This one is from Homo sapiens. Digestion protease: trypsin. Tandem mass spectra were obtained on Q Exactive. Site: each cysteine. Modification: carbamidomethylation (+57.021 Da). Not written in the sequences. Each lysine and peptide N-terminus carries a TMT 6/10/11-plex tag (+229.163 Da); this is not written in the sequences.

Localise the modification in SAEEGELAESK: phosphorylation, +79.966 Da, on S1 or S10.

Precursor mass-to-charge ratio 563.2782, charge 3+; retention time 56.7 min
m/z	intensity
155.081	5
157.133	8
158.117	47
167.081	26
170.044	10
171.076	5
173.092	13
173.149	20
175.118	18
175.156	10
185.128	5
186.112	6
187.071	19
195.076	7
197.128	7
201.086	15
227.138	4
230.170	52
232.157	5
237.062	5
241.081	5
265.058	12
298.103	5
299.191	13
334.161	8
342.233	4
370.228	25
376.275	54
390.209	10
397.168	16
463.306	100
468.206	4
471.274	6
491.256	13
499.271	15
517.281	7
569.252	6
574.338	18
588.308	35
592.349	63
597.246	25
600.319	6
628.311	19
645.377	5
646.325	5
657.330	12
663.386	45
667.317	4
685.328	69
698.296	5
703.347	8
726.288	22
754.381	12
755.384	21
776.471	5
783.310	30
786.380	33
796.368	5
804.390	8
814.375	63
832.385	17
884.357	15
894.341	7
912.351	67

The ion evidence from y2 at 463.306, y3 at 592.349 and b6 at 912.351 matches a modified S1 and not a modification on S10. The position is S1, as in S(+79.97)AEEGELAESK.

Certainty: 99%
Matched peaks: 157.133 -> internal LA-CO; 173.092 -> internal AE-CO; 185.128 -> internal LA; 187.071 -> internal EG; 201.086 -> internal AE; 230.170 -> intact tag; 232.157 -> y2^2+; 370.228 -> b2-H3PO4; 376.275 -> y1; 397.168 -> b1; 463.306 -> y2; 468.206 -> b2; 499.271 -> b3-H3PO4; 569.252 -> a3; 574.338 -> y3-H2O; 592.349 -> y3; 597.246 -> b3; 628.311 -> b4-H3PO4; 645.377 -> y4-H2O; 646.325 -> y10^2+; 663.386 -> y4; 685.328 -> b5-H3PO4; 698.296 -> a4; 726.288 -> b4; 776.471 -> y5; 783.310 -> b5; 814.375 -> b6-H3PO4; 884.357 -> a6; 894.341 -> b6-H2O; 912.351 -> b6